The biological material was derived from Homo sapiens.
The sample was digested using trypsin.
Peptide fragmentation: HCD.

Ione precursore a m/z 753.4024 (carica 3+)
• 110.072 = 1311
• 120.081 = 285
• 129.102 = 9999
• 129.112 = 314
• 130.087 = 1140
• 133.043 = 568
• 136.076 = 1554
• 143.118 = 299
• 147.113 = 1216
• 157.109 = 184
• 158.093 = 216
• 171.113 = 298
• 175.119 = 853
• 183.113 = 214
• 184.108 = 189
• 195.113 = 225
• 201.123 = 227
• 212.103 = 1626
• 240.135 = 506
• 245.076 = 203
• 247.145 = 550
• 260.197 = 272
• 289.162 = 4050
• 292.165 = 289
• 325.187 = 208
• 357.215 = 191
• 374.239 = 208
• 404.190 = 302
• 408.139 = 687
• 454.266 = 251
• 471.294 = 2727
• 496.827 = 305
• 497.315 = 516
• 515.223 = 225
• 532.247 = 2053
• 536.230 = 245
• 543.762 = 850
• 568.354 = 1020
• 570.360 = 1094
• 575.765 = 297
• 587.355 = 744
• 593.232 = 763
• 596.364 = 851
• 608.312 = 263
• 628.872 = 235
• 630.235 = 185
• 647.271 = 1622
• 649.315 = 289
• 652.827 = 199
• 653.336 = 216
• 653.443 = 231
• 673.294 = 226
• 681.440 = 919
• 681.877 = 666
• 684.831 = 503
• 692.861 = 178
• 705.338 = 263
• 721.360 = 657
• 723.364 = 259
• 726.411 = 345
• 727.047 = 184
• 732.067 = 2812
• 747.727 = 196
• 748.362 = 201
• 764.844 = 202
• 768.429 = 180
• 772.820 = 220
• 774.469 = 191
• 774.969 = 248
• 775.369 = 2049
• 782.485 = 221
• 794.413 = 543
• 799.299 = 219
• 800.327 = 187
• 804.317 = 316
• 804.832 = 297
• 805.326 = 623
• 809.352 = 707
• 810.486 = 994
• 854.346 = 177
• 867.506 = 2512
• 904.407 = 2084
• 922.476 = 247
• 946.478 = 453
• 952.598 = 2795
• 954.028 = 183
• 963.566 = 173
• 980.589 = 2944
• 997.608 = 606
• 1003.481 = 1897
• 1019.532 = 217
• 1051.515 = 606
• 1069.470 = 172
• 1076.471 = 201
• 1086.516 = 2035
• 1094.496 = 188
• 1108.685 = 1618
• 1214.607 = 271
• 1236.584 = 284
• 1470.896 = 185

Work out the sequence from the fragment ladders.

The precursor has m/z 753.4024 and charge 3+, which gives a neutral mass of 2257.185 Da.

y ladder, read from the C-terminal end, beginning with water plus a proton (19.018):
y1 175.119: +156.101 = R
y? 289.162: +114.043 = a gap consistent with N, or G + G
y? 404.190: +115.028 = D
y? 532.247: +128.057 = Q
y? 647.271: +115.024 = D
y? 775.369: +128.098 = K
y? 904.407: +129.038 = E
y? 1003.481: +99.074 = V
The gap from the last y ion to the whole peptide (MH+) is 1254.71, which corresponds to a gap that this step does not resolve

With a proton (1.007) as the starting point, the b ladder from the N-terminus reads:
b? 497.315: +496.308 = a gap that this step does not resolve
b? 568.354: +71.039 = A
b? 681.440: +113.086 = L/I
b? 810.486: +129.046 = E
b? 867.506: +57.020 = G
b? 980.589: +113.083 = L/I
b? 1108.685: +128.096 = K

The complement of y 1003.481 lies 147.03 from b 1108.685: M(+15.99)

Putting the steps together: [496.308]ALEGLKM[Oxidation]VEKDQD[114.043]R. This is not a full sequence. L stands for leucine or isoleucine, which have the same mass.

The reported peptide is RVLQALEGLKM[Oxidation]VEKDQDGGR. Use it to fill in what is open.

RVLQ accounts for the 496.308 gap (calc. 496.312).
GG accounts for the 114.043 gap (calc. 114.043).
The whole peptide comes to 2257.185 Da, against 2257.185 measured.

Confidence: 99%
Peak annotations: y3 = 289.16 | b9 = 980.59 | prec-CH4SO^3+ = 732.07 | a9 = 952.60 | b8 = 867.51 | y8 = 904.41 | y5 = 532.25 | y7 = 775.37 | y10-CH4SO = 1086.52 | y9 = 1003.48 | y6 = 647.27 | b10 = 1108.69 | b5 = 568.35 | b7 = 810.49 | b6 = 681.44 | y1 = 175.12 | y10-CH4SO^2+ = 543.76 | b4 = 497.32 | a1 = 129.11 | y4 = 404.19 | y10^2+ = 575.77 | b2-NH3^2+ = 120.08 | y11-CH4SO = 1214.61 | a6 = 653.44 | y5-NH3 = 515.22 | a7 = 782.49 | y1-NH3 = 158.09 | prec-NH3^3+ = 747.73 | int. VEK = 357.22 | y1-H2O = 157.11 | b9-NH3 = 963.57